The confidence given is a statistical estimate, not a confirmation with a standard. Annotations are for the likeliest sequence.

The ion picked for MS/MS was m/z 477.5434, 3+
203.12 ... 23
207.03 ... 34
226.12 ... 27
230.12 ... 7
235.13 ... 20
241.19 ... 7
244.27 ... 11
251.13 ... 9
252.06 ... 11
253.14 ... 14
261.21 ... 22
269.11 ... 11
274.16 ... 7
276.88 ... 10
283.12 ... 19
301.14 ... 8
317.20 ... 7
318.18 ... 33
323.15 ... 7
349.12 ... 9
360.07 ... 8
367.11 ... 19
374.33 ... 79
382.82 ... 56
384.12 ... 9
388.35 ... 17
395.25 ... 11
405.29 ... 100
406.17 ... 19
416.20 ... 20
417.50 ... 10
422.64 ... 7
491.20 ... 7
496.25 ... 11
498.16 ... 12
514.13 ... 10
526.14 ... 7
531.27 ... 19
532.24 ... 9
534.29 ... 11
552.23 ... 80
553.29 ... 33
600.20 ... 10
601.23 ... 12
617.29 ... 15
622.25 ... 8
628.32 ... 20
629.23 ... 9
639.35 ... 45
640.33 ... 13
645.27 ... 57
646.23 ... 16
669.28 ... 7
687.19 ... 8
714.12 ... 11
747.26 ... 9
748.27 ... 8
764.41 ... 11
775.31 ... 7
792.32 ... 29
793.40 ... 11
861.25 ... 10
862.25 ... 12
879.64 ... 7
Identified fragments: 203.12: y4²⁺, 251.13: a2, 261.21: y2, 276.88: y5²⁺, 301.14: y3-NH3, 318.18: y3, 323.15: b5²⁺, 405.29: y4, 406.17: y4 iso1, 416.20: b3, 531.27: b4, 532.24: b4 iso1, 534.29: y5-H2O, 552.23: y5, 553.29: y5 iso1, 617.29: a5, 622.25: y6-NH3, 639.35: y6, 640.33: y6 iso1, 645.27: b5, 646.23: b5 iso1, 775.31: b6-NH3, 792.32: b6, 793.40: b6 iso1
First choice: FMHDNFSFSGNK - 99%
Error: -0.1 ppm
Explained intensity: 51%
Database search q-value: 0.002
Precursor neutral mass: 1429.608 Da

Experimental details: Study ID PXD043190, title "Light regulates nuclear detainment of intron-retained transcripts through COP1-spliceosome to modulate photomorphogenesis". The sample comes from Arabidopsis thaliana. Digestion of the proteins employed trypsin. The mass spectrometer used was Orbitrap Fusion, with HCD as the fragmentation method. Expect fragment mass errors of up to 0.5 m/z.